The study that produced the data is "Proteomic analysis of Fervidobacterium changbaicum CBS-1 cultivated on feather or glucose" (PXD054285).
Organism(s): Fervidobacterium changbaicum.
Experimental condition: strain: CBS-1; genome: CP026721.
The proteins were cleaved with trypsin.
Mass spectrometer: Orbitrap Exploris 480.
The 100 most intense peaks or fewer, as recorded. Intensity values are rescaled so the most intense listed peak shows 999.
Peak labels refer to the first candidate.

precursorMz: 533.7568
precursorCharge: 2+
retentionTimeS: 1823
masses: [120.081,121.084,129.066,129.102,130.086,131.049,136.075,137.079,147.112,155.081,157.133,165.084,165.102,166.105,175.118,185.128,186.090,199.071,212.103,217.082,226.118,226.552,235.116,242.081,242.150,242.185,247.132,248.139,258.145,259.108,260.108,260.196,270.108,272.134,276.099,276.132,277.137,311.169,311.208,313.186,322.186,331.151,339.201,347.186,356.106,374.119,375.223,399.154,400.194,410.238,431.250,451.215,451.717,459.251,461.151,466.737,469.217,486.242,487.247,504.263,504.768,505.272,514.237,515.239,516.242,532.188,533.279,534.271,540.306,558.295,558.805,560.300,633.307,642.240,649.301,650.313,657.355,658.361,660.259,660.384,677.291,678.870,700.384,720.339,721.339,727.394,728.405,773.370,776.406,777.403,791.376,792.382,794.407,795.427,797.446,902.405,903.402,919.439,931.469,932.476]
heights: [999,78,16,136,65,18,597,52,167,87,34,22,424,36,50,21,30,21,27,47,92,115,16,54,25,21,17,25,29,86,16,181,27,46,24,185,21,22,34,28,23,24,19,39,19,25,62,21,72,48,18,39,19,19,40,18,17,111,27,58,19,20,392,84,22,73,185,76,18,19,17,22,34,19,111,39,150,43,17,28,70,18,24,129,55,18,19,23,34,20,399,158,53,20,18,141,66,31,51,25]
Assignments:
- immonium F, 120.081
- immonium F iso1, 121.084
- y1-H2O+, 129.102
- y1-NH3+, 130.086
- y1+, 147.112
- y2-H2O+, 242.185
- a2+, 248.139
- b2-NH3+, 259.108
- y2+, 260.196
- b2+, 276.132
- b2+ iso1, 277.137
- int. EED-H2O, 356.106
- int. EED, 374.119
- y3+, 375.223
- y8-H2O++, 451.215
- y8-H2O++ iso1, 451.717
- int. SEED, 461.151
- y4+, 504.263
- y5+, 633.307
- y6+, 720.339
- y6+ iso1, 721.339
- y7-H2O+, 773.370
- y7+, 791.376
- y7+ iso1, 792.382
- y8-NH3+, 902.405
- y8-NH3+ iso1, 903.402
- y8+, 919.439
Putative peptide: FQASEEDLK (firm, 99%)
Mods: none
Calculated mass: 1065.4979 Da
Intensity explained: 44%
Taxon: Fervidobacterium changbaicum
Neutral mass: 1065.499 Da
Order not shown by the fragments: none